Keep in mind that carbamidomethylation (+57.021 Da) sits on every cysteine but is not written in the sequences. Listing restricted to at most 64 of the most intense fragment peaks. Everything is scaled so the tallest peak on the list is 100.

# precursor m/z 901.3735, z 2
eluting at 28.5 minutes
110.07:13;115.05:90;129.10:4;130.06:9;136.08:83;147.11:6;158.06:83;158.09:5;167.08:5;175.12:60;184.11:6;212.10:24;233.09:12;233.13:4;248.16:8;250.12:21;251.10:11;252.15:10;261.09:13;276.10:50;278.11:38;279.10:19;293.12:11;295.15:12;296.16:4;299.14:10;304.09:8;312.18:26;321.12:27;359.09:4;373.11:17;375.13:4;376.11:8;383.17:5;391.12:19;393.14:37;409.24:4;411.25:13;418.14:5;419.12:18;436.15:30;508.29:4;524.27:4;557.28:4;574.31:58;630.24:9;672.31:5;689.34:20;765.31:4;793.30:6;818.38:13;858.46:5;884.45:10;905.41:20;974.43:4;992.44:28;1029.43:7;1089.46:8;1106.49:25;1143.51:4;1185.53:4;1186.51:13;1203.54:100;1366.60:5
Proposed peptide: [Carbamyl]-NYDYPNSSEDYVHR, near certain, 99%
PTMs: carbamylation on the N-terminus
Chemical formula: C77H104N22O29
Precursor mass error: -0.8 ppm
Intensity explained: 66%
Backbone bonds with an ion: 13 of 13
From protein: Probable ATP-dependent RNA helicase DDX17 (DDX17, Q92841)
Location: 492-505
Order taken from the database: none
Assigned peaks: {"y10": 1203.54, "imm. Y": 136.08, "b1": 158.06, "y1": 175.12, "y4": 574.31, "b3": 436.15, "y8": 992.44, "b2": 321.12, "y2": 312.18, "y9": 1106.49, "int PN": 212.10, "y5": 689.34, "y7": 905.41, "int YD": 279.10, "b3-17": 419.12, "y6": 818.38, "y3": 411.25, "y10-17": 1186.51, "imm. H": 110.07, "y2-17": 295.15, "int YD-28": 251.10, "a2": 293.12, "int PNS": 299.14, "int PNSSED": 630.24, "a1": 130.06, "y9-17": 1089.46, "b2-17": 304.09, "int PN-28": 184.11, "y11": 1366.60, "b3-18": 418.14, "y5-17": 672.31, "y1-17": 158.09, "y4-17": 557.28, "y10-18": 1185.53, "y8-18": 974.43}

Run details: Species: Homo sapiens. Conditions of this sample: clinical group: histologically normal; time: adult; material: monocytes; extract: basic reversed-phase peptide fractionation; method: basic reversed-phase fractionation, LTQ Orbitrap Velos; fraction: 09. Dissociation method: HCD.